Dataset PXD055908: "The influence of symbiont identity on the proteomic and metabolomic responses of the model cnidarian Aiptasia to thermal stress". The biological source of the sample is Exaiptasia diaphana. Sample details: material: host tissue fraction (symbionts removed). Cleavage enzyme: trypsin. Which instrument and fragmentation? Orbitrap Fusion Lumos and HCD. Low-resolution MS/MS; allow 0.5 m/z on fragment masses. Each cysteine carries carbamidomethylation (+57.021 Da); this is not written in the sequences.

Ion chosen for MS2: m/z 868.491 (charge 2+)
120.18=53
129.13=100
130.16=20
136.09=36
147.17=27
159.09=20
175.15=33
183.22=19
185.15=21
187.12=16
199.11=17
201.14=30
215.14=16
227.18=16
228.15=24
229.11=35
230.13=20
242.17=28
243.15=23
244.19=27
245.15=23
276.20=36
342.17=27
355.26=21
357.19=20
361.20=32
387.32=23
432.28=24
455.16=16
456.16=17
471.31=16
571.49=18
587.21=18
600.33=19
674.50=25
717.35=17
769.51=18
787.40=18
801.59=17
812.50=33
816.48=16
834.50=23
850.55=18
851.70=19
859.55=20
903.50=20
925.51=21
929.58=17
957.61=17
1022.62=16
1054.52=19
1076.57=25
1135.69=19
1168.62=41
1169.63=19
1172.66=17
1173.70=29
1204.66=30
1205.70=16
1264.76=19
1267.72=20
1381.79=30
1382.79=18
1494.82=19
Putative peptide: LKINVNEIFYDLVR (almost certain)
Molecular formula: C81H130N20O22
Calculated monoisotopic mass: 1734.9669 Da
Intensity explained: 28%
Bond coverage: 9 of 13
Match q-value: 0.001
Organism: Exaiptasia diaphana
Residues whose order the peaks leave open: L1-K2, F9-D11, L12-V13
Marked peaks:
- y1, 175.15
- y3, 387.32
- y6, 812.50
- y7, 925.51
- y8, 1054.52
- y9, 1168.62
- y10, 1267.72
- y11, 1381.79
- y12, 1494.82
- b2, 242.17
- b3, 355.26
- precursor-H2O++, 859.55
- imm(F), 120.18
- imm(Y), 136.09
- y9 13C, 1169.63
- y11 13C, 1382.79